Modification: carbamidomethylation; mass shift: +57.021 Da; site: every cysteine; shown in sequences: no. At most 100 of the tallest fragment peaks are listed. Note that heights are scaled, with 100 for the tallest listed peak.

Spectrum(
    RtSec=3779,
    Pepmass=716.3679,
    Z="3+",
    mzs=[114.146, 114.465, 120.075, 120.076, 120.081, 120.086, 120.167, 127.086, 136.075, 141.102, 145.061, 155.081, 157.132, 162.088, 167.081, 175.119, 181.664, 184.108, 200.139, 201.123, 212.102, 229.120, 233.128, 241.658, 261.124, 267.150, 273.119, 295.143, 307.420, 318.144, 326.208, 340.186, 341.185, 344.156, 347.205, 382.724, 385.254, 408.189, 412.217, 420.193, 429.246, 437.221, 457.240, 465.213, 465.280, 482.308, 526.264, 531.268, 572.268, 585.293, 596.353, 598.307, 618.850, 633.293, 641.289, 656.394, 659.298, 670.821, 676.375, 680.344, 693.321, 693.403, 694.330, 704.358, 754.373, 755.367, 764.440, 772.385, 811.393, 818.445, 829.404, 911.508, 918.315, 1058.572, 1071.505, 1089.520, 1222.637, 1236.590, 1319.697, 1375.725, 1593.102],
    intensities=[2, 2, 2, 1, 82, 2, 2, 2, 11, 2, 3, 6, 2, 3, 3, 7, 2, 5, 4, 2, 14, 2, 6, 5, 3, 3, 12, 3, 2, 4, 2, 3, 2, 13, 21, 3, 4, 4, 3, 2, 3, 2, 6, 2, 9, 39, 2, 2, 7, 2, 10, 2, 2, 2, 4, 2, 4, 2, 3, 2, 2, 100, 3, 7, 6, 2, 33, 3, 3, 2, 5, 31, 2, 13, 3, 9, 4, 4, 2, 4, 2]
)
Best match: SGQALDSIGPYFFAPNPPLR
P(correct): 99%
Modifications: none
Elemental formula: C100H147N25O28
Calculated monoisotopic mass: 2146.0847 Da
Mass error: -1.3 ppm
Intensity explained: 86%
Backbone bonds with an ion: 16 of 19
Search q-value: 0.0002
Identified fragments:
120.081  imm. F
127.086  int(GP-CO)
136.075  imm. Y
145.061  b2
155.081  int(GP)
175.119  y1
184.108  int(PN-CO)
201.123  int(SI)
212.102  int(PN)
229.120  int(LD)
233.128  int(PY-CO)
241.658  y4++
261.124  int(PY)
267.150  int(FF-CO)
273.119  b3
295.143  int(FF)
318.144  int(GPY)
344.156  b4
347.205  y6++
382.724  y7++
385.254  y3
408.189  int(PYF)
429.246  a5
457.240  b5
465.213  int(GPYF)
465.280  y4-NH3
482.308  y4
572.268  b6
596.353  y5
641.289  b7-H2O
659.298  b7
676.375  y6-NH3
693.403  y6
754.373  b8-H2O
764.440  y7
772.385  b8
811.393  b9-H2O
829.404  b9
911.508  y8
1058.572  y9
1071.505  b11-H2O
1089.520  b11
1236.590  b12
1375.725  y12

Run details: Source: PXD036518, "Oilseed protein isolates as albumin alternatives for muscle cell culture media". Protease: trypsin. Note that the data were acquired on Orbitrap Exploris 480 with HCD fragmentation.